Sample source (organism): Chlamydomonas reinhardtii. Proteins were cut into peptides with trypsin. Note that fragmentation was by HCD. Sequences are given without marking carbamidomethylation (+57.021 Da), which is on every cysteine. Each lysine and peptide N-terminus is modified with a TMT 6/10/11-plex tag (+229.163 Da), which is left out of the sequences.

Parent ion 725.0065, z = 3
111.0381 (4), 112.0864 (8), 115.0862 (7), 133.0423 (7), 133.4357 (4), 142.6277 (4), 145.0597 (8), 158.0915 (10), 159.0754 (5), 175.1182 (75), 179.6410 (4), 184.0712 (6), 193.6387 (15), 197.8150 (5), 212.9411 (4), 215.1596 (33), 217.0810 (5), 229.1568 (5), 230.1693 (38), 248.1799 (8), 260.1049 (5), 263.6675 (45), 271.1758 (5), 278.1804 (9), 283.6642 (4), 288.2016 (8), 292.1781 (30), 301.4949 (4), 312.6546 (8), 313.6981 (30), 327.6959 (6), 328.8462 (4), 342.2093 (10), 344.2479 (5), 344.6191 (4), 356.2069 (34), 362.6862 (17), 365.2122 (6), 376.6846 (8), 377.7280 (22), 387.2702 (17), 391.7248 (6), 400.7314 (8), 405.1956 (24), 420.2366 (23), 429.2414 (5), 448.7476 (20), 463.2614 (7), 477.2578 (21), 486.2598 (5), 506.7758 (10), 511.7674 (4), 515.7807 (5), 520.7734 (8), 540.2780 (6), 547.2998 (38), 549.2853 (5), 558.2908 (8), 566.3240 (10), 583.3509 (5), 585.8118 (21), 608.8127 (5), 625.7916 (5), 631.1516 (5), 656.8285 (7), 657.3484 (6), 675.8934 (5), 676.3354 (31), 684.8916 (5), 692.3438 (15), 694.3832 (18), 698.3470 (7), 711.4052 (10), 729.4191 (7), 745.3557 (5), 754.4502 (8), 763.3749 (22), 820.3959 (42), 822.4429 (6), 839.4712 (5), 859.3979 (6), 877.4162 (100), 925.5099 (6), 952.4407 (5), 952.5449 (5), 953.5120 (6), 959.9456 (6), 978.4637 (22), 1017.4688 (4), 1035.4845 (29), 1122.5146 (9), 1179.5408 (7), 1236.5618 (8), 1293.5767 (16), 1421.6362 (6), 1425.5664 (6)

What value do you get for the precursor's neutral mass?
2171.998 Da, found by subtracting 1.00728 from the m/z and multiplying the difference by 3.

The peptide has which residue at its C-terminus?
R = arginine.

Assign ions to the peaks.
175.1182 y1 +R
288.2016 y2 +L
387.2702 y3 +V
547.2998 y4 +C
676.3354 y5 +E
763.3749 y6 +S
820.3959 y7 +G
877.4162 y8 +G
978.4637 y9 +T
1035.4845 y10 +G
1122.5146 y11 +S
1179.5408 y12 +G
1236.5618 y13 +G
1293.5767 y14 +G
1421.6362 y16 +GA
193.6387 b1++ +R
229.1568 b2++ +A
312.6546 b3++ +S[+79.9663]
376.6846 b5++ +GA
405.1956 b6++ +G
158.0915 y1-NH3
271.1758 y2-NH3
745.3557 y6-H2O
859.3979 y8-H2O
1017.4688 y10-H2O
263.6675 b3-H3PO4++
583.3509 b4-H3PO4
292.1781 b4-H3PO4++
327.6959 b5-H3PO4++
711.4052 b6-H3PO4
356.2069 b6-H3PO4++
391.7248 b7-H3PO4++
839.4712 b8-H3PO4
420.2366 b8-H3PO4++
448.7476 b9-H3PO4++
953.5120 b10-H3PO4
477.2578 b10-H3PO4++
520.7734 b11-H3PO4++
549.2853 b12-H3PO4++
656.8285 b15-H3PO4++
692.3438 p-H3PO4+++
145.0597 int. GS
159.0754 int. GT
217.0810 int. SE
260.1049 int. CV
112.0864 imm. R-NH3
133.0423 imm. C(cam)
230.1693 cleaved tag

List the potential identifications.
RAS[+79.9663]GAGAGGGSGTGGSECVLR 99%